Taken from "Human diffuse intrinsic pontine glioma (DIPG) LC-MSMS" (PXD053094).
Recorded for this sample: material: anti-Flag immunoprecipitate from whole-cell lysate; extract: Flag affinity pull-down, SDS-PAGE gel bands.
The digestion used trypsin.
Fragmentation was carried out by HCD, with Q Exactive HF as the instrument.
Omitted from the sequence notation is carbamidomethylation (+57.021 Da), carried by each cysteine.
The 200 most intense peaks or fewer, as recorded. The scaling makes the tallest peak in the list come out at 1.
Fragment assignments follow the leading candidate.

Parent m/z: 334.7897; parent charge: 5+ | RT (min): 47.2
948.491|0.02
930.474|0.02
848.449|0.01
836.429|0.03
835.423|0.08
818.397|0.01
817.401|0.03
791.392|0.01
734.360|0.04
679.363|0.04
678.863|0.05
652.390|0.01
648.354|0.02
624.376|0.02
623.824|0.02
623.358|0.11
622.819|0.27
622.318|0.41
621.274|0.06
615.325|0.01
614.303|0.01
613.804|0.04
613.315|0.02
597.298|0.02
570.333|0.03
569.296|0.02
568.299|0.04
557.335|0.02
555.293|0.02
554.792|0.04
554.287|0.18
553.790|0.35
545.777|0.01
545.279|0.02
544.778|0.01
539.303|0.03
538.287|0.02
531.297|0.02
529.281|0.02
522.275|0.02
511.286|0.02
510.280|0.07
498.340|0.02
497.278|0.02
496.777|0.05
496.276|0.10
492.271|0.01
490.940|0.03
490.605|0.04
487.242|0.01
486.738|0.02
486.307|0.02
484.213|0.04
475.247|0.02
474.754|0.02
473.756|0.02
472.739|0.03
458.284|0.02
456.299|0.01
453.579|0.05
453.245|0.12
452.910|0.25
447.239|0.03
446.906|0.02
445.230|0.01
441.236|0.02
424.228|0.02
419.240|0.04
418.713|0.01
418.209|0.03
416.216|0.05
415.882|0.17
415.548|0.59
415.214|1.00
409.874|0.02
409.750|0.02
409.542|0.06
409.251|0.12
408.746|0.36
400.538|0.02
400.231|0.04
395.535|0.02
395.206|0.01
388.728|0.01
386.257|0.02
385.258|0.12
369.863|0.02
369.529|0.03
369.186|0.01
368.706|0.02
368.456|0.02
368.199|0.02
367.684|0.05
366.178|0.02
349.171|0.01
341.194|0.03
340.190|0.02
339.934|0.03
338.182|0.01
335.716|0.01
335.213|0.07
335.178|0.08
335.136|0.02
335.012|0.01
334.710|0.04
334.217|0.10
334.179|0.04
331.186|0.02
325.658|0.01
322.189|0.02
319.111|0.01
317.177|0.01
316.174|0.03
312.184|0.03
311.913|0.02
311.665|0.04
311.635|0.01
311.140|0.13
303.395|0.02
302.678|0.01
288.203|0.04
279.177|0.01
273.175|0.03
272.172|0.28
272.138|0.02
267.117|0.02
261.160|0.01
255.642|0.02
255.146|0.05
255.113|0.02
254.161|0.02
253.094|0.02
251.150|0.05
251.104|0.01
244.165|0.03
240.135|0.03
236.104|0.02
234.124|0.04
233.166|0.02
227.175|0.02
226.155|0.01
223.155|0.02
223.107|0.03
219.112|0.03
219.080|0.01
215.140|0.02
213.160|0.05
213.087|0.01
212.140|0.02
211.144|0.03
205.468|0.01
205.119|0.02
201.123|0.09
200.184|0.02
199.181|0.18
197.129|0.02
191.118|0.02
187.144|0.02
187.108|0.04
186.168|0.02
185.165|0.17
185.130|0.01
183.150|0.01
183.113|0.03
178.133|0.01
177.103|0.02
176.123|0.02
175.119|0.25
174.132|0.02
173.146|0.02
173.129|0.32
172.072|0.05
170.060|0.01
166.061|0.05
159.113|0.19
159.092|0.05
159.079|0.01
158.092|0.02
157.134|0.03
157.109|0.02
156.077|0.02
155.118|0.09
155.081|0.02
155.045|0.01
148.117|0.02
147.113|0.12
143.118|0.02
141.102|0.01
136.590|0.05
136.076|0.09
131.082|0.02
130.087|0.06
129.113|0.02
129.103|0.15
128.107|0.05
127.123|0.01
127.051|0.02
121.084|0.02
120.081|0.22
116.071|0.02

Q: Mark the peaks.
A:
y1	175.119
y2	272.172
y2++	136.590
y3++	205.119
y4	510.280
y4++	255.642
y5	623.358
y5++	312.184
y8++	496.276
y8+++	331.186
y9++	553.790
y9+++	369.529
y10++	622.318
y10+++	415.214
y11++	678.863
y11+++	452.910
y12+++	490.605
b2	201.123
b6++	340.190
y1-H2O	157.109
y1-NH3	158.092
y2-H2O	254.161
y2-NH3	255.146
y4-H2O	492.271
y9-NH3++	545.279
y10-H2O++	613.315
y10-NH3++	613.804
b2-H2O	183.113
a2	173.129
internal VI-CO	185.165
internal IT-CO	187.144
internal IT-H2O	197.129
internal II-CO	199.181
internal PD	213.087
internal VI	213.160
internal IT	215.140
internal IH-CO	223.155
internal II	227.175
internal IH	251.150
internal HD	253.094
internal DR	272.138
internal IHD	366.178
internal DRP	369.186
internal DRPD	484.213
internal IHDR	522.275
imm R	129.113
a2 isotope	174.132
y1 isotope	176.123
internal VI-CO isotope	186.168
internal II-CO isotope	200.184
y2 isotope	273.175
y9+++ isotope	369.863
y10+++ isotope	415.548
y10+++ 2nd isotope	415.882
y10+++ 3rd isotope	416.216
y11+++ isotope	453.245
y11+++ 2nd isotope	453.579
y12+++ isotope	490.940
y8++ isotope	496.777
y8++ 2nd isotope	497.278
y4 isotope	511.286
y9-NH3++ isotope	545.777
y9++ isotope	554.287
y9++ 2nd isotope	554.792
y9++ 3rd isotope	555.293
y10-NH3++ isotope	614.303
y10++ isotope	622.819
y11++ isotope	679.363

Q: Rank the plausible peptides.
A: TVIIHDRPDITHPR, probability 0.99

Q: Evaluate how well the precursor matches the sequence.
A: The computed m/z is 334.7885; the error is therefore +3.7 ppm.

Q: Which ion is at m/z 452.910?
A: Peak m/z 452.910 -> y11+++: the last 11 residues (IHDRPDITHPR), charge 3+.